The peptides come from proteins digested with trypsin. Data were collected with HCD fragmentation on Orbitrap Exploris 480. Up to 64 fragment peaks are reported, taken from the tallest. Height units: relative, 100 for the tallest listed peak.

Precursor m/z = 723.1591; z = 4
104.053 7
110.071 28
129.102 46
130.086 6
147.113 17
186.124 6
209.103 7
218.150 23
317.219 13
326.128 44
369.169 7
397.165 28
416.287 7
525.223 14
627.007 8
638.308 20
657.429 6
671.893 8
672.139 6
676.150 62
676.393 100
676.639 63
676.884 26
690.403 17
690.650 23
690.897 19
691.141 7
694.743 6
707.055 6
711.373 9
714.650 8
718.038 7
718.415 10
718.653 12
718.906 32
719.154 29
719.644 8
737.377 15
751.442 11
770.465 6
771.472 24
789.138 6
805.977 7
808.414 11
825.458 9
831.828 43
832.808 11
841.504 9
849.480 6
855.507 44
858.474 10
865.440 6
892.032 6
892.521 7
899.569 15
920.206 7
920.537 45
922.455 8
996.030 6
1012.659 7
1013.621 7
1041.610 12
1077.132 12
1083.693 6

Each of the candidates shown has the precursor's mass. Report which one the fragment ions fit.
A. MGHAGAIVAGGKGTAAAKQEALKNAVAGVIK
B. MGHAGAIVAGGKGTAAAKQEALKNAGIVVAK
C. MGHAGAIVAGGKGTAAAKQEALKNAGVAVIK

Answer B: MGHAGAIVAGGKGTAAAKQEALKNAGIVVAK.

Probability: 99%
Marked peaks:
- 104.053: Imm-M
- 110.071: Imm-H
- 129.102: y(1)-H2O
- 130.086: y(1)-NH3
- 147.113: y(1)
- 186.124: int(GK)
- 209.103: int(HA)
- 218.150: y(2)
- 317.219: y(3)
- 326.128: b(3)
- 369.169: a(4)
- 397.165: b(4)
- 416.287: y(4)
- 525.223: b(6)
- 638.308: b(7)
- 657.429: y(7)
- 690.403: y(30)^4
- 690.650: y(30)^4+i
- 690.897: y(30)^4+2i
- 691.141: y(30)^4+3i
- 694.743: y(22)^3
- 707.055: b(23)^3
- 711.373: b(17)^2
- 718.415: y(23)^3
- 718.653: precursor-H2O^4
- 718.906: precursor-NH3^4
- 719.154: precursor-NH3^4+i
- 737.377: b(8)
- 751.442: y(24)^3
- 770.465: y(15)^2
- 771.472: y(8)
- 789.138: y(25)^3
- 805.977: y(16)^2
- 808.414: b(9)
- 825.458: b(27)^3
- 831.828: y(27)^3
- 841.504: y(17)^2
- 855.507: y(28)^3
- 858.474: b(28)^3
- 865.440: b(10)
- 892.032: y(18)^2
- 899.569: y(9)
- 920.206: y(30)^3
- 920.537: y(19)^2
- 922.455: b(11)
- 996.030: b(22)^2
- 1012.659: y(10)
- 1041.610: y(22)^2
- 1077.132: y(23)^2
- 1083.693: y(11)